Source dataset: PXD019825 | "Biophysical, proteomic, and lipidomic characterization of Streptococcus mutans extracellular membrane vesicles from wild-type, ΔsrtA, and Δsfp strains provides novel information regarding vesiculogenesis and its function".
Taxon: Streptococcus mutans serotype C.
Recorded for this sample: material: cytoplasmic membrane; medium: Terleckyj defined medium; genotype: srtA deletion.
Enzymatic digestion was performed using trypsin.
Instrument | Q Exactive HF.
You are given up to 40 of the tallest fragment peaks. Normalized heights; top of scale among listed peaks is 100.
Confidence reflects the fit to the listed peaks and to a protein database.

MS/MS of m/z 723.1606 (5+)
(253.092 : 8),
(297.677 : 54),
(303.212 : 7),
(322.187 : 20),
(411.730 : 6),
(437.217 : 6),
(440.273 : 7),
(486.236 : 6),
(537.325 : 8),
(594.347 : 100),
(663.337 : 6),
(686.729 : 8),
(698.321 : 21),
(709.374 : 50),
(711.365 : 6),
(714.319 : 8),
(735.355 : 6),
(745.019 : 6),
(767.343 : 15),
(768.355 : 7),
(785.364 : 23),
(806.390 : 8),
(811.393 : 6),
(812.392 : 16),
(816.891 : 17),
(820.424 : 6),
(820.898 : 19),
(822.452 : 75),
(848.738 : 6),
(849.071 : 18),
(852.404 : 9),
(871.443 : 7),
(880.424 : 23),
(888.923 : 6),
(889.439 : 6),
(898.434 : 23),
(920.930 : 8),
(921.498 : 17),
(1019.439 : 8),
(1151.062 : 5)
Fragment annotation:
* 303.212 = y2
* 440.273 = y3
* 537.325 = y4
* 594.347 = y5
* 297.677 = y5(2+)
* 709.374 = y6
* 822.452 = y7
* 411.730 = y7(2+)
* 735.355 = y13(2+)
* 816.891 = y14(2+)
* 852.404 = y15(2+)
* 920.930 = y16(2+)
* 322.187 = b3
* 437.217 = b4
* 698.321 = b6
* 785.364 = b7
* 898.434 = b8
* 663.337 = b12(2+)
* 486.236 = b13(3+)
* 1151.062 = b21(2+)
* 848.738 = b23(3+)
* 767.343 = b7-18
* 880.424 = b8-18
* 820.898 = b15-18(2+)
* 253.092 = HD internal
Peptide call: ALHDNFSIKEGLMTTIHAYTGDQM[+15.9949]VLDGPHRK 0.99
Mods: oxidation on M24
Elemental formula: C157H247N45O49S2
Error: +0.2 ppm
Bonds covered: 19 of 31
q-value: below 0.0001
Protein: Glyceraldehyde-3-phosphate dehydrogenase (gapC, Q8DVV3)
Location: 164-195
Taxon: Streptococcus mutans
Stretches of unproven order: A1-H3, N5-F6, K9-L12, T14-I16, T20-G21, D22-Q23, M24-V25, R31-K32